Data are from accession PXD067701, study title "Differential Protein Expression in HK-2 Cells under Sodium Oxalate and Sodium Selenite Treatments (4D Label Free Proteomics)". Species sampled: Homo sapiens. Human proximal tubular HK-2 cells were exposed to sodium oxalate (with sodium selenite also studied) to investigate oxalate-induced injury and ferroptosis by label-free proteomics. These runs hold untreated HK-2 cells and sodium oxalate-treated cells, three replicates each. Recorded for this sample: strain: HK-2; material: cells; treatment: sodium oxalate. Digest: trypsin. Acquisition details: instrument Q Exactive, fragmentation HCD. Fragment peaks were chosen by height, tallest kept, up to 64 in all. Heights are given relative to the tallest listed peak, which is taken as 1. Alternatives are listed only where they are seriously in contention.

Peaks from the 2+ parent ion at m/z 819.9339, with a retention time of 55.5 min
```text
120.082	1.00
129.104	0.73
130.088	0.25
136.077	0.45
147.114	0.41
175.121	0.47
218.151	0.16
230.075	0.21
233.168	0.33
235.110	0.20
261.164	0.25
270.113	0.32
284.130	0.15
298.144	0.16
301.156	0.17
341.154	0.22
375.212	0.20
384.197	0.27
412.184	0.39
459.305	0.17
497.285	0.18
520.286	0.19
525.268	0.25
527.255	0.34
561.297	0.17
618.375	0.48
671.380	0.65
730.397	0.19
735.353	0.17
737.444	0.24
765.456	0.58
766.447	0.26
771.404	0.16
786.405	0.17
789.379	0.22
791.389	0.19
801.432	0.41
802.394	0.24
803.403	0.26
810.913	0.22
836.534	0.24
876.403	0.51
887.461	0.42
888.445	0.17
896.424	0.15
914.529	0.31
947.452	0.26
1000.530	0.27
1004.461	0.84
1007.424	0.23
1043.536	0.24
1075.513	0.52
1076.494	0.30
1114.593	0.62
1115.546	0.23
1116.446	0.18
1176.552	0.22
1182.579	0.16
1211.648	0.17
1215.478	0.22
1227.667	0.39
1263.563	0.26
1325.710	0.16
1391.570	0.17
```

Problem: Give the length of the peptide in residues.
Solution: 17 residues.

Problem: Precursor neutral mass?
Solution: A neutral mass of 1637.853 Da follows from (m/z − 1.00728) × 2.

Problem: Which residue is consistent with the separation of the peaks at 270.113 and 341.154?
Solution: It works out to 71.041, which fits alanine (A) (residue mass 71.037).

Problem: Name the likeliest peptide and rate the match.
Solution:
1. GPDAAINLTDPDGALAK (99%)

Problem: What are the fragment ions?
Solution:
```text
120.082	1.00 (n/a)
129.104	0.73 (y1-H2O+)
130.088	0.25 (y1-NH3+)
136.077	0.45 (n/a)
147.114	0.41 (y1+)
175.121	0.47 (n/a)
218.151	0.16 (y2+)
230.075	0.21 (n/a)
233.168	0.33 (n/a)
235.110	0.20 (n/a)
261.164	0.25 (n/a)
270.113	0.32 (b3+)
284.130	0.15 (n/a)
298.144	0.16 (n/a)
301.156	0.17 (n/a)
341.154	0.22 (b4+)
375.212	0.20 (n/a)
384.197	0.27 (n/a)
412.184	0.39 (b5+)
459.305	0.17 (y5+)
497.285	0.18 (n/a)
520.286	0.19 (n/a)
525.268	0.25 (b6+)
527.255	0.34 (n/a)
561.297	0.17 (n/a)
618.375	0.48 (n/a)
671.380	0.65 (y7+)
730.397	0.19 (n/a)
735.353	0.17 (n/a)
737.444	0.24 (n/a)
765.456	0.58 (n/a)
766.447	0.26 (n/a)
771.404	0.16 (n/a)
786.405	0.17 (y8+)
789.379	0.22 (n/a)
791.389	0.19 (n/a)
801.432	0.41 (n/a)
802.394	0.24 (n/a)
803.403	0.26 (n/a)
810.913	0.22 (precursor-H2O++)
836.534	0.24 (n/a)
876.403	0.51 (n/a)
887.461	0.42 (y9+)
888.445	0.17 (n/a)
896.424	0.15 (n/a)
914.529	0.31 (n/a)
947.452	0.26 (n/a)
1000.530	0.27 (y10+)
1004.461	0.84 (n/a)
1007.424	0.23 (n/a)
1043.536	0.24 (n/a)
1075.513	0.52 (n/a)
1076.494	0.30 (n/a)
1114.593	0.62 (y11+)
1115.546	0.23 (n/a)
1116.446	0.18 (n/a)
1176.552	0.22 (n/a)
1182.579	0.16 (n/a)
1211.648	0.17 (n/a)
1215.478	0.22 (n/a)
1227.667	0.39 (y12+)
1263.563	0.26 (n/a)
1325.710	0.16 (n/a)
1391.570	0.17 (n/a)
```

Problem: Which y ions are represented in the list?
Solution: y1, y2, y5, y7, y8, y9, y10, y11 and y12.

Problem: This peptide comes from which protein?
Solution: Dynactin subunit 2 (DCTN2, Q13561), residues 159 to 175.

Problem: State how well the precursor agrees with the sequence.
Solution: +16.6 ppm, based on a calculated m/z of 819.9203.

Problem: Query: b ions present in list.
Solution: b3, b4, b5 and b6.